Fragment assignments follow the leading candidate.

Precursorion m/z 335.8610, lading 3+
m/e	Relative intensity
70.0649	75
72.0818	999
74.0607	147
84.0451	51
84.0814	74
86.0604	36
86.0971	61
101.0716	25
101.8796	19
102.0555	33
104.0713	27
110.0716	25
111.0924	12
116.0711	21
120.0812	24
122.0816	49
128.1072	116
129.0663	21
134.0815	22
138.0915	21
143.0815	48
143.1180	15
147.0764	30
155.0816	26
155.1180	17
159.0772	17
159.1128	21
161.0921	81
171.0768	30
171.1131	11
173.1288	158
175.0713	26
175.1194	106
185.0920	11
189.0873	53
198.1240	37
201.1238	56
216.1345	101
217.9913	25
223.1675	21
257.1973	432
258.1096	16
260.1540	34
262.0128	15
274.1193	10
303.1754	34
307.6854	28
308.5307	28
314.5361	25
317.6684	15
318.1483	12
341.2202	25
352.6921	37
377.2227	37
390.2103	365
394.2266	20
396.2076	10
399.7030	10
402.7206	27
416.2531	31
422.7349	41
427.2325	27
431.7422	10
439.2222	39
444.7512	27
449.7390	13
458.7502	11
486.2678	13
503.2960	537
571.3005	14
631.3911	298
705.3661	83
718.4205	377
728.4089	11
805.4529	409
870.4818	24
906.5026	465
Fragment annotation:
72.08	immonium V
74.06	immonium T
84.05	immonium Q-17
84.08	immonium K-17
86.10	immonium L/I
101.07	immonium Q
147.08	internal-SS-28
161.09	internal-TS-28
171.08	internal-TS-18
173.13	a2
175.07	internal-SS
175.12	y1
189.09	internal-TS
198.12	internal-SK-18
201.12	b2
216.13	internal-SK
303.18	y2
307.69	y5-17^2+
390.21	y3
394.23	y7-18^2+
416.25	internal-SSKI
444.75	y8-18^2+
486.27	y4-17
503.30	y4
631.39	y5
718.42	y6
805.45	y7
906.50	y8
Peptide: VTSSKISQR - confident
Molecular formula: C41H76N14O15; Precursor error: -0.3 ppm; Cleavages seen: 8 of 8; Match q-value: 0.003; Source protein: Polyhomeotic-like protein 3 (PHC3, Q8NDX5); Residues: 252-260; Observed mass: 1004.561 Da; Order not fixed by the main ion series: none

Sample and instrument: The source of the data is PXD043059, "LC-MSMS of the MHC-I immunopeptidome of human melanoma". The sample under study is from Homo sapiens. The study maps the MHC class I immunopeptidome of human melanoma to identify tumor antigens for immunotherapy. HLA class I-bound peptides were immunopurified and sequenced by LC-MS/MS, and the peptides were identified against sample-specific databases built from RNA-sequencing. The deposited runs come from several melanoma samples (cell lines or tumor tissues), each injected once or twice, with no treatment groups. Experimental condition: extract: MHC class I immunoprecipitated peptides. The peptides under study were measured in the absence of a protease digestion step. Instrument used: orbitrap.